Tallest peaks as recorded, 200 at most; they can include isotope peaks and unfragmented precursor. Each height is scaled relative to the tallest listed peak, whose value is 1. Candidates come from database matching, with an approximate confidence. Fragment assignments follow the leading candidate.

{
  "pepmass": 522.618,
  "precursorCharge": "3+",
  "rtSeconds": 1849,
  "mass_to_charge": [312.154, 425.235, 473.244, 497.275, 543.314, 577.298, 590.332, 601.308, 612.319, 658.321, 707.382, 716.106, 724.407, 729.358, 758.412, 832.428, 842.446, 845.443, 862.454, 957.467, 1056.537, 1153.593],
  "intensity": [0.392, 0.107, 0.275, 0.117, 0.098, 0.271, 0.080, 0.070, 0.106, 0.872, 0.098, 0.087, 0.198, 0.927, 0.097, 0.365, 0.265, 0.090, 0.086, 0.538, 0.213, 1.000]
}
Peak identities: y3 +YYK at 473.24; y4 +Q at 601.31; y5 +G at 658.32; y6 +A at 729.36; y7 +L at 842.45; y8 +D at 957.47; y9 +V at 1056.54; y10 +P at 1153.59; y10++ at 577.30; b7 at 724.41; b7-NH3 at 707.38; internal PVD at 312.15
Candidate: NLGKPVDLAGQYYK
Probability: 99%
Alternative assignments: -
Modified residues: none; Calculated monoisotopic mass: 1564.8249 Da; Bond coverage: 8 of 13; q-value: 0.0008; Stretches of unproven order: N1-K4, Y12-K14

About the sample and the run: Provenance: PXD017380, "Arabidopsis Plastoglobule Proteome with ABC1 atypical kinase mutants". The sample comes from Arabidopsis thaliana. The sample: strain: Col-0; time: 2.5 weeks growth; medium: soil, 16 hour photoperiod. Peptides were generated by digestion with trypsin. Instrument: Q Exactive.